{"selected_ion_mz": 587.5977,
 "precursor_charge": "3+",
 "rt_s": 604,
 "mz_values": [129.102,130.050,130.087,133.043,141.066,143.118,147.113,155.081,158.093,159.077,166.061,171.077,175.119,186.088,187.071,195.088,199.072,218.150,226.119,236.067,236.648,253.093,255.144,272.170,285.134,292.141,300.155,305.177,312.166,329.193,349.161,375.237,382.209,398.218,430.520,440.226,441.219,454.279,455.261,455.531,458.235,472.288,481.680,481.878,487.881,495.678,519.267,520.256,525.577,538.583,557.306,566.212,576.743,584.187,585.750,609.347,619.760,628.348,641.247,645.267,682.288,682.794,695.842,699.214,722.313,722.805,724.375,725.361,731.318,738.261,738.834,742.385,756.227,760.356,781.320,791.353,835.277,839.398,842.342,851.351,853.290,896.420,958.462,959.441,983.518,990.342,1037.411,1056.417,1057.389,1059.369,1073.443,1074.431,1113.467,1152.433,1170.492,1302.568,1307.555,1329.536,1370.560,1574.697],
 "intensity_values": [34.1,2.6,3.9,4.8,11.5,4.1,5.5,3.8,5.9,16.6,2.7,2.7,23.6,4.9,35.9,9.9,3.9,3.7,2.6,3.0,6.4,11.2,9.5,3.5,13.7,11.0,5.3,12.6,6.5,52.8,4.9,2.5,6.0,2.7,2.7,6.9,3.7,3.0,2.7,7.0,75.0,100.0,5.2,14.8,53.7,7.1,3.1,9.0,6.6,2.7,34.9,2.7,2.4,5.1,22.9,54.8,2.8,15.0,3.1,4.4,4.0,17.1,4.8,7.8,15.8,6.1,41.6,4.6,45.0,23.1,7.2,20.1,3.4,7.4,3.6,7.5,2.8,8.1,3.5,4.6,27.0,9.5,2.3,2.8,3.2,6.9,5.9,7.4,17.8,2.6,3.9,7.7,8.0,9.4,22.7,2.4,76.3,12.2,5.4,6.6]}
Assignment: GELPGHGGC[Carbamidomethyl]GN[Deamidated]DHPTVR
Assignment confidence: very high
Explained intensity: 53%
Stretches of unproven order: G1-E2, G8-C9, T15-V16
Marked peaks: 133.043 is Imm-C(cam); 155.081 is int PG; 158.093 is y1-NH3; 159.077 is a2; 175.119 is y1; 187.071 is b2; 195.088 is int GH; 236.648 is y4++; 253.093 is int DH; 292.141 is int PGH; 300.155 is b3; 305.177 is y5++; 349.161 is int PGHG; 375.237 is y3; 454.279 is y4-H2O; 455.261 is y4-NH3; 472.288 is y4; 487.881 is y14+++; 525.577 is y15+++; 566.212 is int PGHGGC[Carbamidomethyl]; 576.743 is y11-H2O++; 585.750 is y11++; 609.347 is y5; 682.794 is y13++; 722.313 is y14-H2O++; 722.805 is y14-NH3++; 724.375 is y6; 731.318 is y14++; 839.398 is y7; 896.420 is y8; 1037.411 is b11; 1113.467 is y10; 1152.433 is b12; 1170.492 is y11; 1307.555 is y12; 1574.697 is y15

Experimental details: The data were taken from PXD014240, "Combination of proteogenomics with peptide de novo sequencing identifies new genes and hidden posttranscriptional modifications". The sample is from Sordaria macrospora. The sample: strain: R19027 (wild type); genotype: wild type; genome: PRJNA391581; material: mycelium; time: 7 days; medium: BMM liquid medium; method: trypsin digestion, pH 8. The digestion used trypsin.